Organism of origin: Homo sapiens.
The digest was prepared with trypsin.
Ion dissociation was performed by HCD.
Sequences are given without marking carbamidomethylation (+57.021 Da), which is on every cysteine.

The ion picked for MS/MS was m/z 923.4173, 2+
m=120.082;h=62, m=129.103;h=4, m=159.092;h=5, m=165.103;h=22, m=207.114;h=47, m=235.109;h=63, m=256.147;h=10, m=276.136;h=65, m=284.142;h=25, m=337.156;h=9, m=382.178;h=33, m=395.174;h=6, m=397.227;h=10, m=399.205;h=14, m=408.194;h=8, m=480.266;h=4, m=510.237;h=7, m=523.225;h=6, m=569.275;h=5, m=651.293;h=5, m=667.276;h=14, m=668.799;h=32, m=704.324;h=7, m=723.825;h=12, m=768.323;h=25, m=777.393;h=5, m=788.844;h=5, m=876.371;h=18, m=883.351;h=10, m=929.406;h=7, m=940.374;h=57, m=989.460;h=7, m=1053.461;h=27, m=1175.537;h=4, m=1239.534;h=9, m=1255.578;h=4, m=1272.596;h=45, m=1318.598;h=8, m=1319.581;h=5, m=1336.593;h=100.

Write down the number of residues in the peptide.
The peptide is 16 residues long.

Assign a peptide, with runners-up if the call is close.
  SFFQPWLGDTGSDM(ox)NK (near certain)

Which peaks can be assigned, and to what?
1336.593,y12
276.136,internal FQ
235.109,b2
120.082,imm(F)
940.374,y9
207.114,a2
1272.596,y12-64
382.178,b3
668.799,y12^2+
1053.461,y10
284.142,internal PW
768.323,y7
876.371,y9-64
667.276,y6
723.825,y13-18^2+
883.351,y8
256.147,internal PW-28
397.227,internal PWL
1239.534,y11
408.194,y3
510.237,b4
704.324,y7-64
989.460,y10-64
523.225,y4
569.275,internal PWLGD
159.092,imm(W)
129.103,y1-18
1175.537,y11-64

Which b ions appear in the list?
b2, b3 and b4.